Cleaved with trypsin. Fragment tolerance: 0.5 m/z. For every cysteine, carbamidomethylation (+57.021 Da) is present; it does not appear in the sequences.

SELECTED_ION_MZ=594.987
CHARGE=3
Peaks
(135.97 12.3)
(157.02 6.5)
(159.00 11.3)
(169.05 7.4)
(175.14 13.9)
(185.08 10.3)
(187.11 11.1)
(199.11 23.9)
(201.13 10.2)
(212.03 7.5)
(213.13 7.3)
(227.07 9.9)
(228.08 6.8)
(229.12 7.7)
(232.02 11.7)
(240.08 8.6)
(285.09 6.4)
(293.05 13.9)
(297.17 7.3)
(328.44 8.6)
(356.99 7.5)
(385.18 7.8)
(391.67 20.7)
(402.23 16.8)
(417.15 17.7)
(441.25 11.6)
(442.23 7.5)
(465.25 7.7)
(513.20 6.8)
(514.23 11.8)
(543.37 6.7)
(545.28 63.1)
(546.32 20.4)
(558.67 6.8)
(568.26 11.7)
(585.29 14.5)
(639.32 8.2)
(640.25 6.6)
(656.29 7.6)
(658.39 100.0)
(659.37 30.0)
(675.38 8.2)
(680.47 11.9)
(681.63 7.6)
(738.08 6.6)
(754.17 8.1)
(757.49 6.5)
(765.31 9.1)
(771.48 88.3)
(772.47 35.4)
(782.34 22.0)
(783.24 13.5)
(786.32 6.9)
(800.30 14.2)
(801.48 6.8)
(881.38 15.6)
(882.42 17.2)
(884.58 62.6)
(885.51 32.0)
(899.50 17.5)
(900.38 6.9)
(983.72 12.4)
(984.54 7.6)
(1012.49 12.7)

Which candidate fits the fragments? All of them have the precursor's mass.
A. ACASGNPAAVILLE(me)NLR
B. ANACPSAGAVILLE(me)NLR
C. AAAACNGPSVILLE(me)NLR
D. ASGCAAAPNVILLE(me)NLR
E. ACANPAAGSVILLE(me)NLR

E, which is ACANPAAGSVILLE(me)NLR.

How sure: 0.90
Interpreted peaks:
ion	m/z
y1 +R	175.14
y3 +NL	402.23
y4 +E(me)	545.28
y5 +L	658.39
y6 +L	771.48
y7 +I	884.58
y8 +V	983.72
b2 +AC	232.02
b4 +AN	417.15
b5 +P	514.23
b6 +A	585.29
b7 +A	656.29
b9 +GS	800.30
b10 +V	899.50
b11 +I	1012.49
y1-18	157.02
y3-17	385.18
b3-18	285.09
b6-17	568.26
b7-17	639.32
b9-18	782.34
b9-18^2	391.67
b10-18	881.38
b10-17	882.42
b10-18^2	441.25
y4 M+1	546.32
y5 M+1	659.37
y6 M+1	772.47
b9-18 M+1	783.24
b9 M+1	801.48
y7 M+1	885.51
b10 M+1	900.38
y8 M+1	984.54